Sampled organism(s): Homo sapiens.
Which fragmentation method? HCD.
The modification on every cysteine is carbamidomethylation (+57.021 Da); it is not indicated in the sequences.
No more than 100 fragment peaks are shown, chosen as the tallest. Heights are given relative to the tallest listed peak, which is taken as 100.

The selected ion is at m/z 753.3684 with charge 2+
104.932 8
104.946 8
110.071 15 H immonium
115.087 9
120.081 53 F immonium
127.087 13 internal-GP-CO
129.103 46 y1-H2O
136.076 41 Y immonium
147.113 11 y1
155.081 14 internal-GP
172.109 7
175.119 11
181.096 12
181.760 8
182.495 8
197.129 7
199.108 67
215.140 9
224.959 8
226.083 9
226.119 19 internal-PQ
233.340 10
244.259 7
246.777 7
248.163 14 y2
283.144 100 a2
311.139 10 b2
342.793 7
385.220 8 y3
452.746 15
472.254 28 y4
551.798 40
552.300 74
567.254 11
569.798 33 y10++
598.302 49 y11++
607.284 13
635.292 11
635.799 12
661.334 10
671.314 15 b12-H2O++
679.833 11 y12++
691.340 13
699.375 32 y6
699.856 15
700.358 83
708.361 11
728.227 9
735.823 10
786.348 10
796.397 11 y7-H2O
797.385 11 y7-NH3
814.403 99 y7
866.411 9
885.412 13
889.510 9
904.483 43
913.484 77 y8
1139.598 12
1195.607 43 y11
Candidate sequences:
1. FYGPQVN[+0.9840]NISHTK (0.80)
2. FYGPQVNN[+0.9840]ISHTK (0.10)
The peaks do not settle the modification site.
Protein's organism: Homo sapiens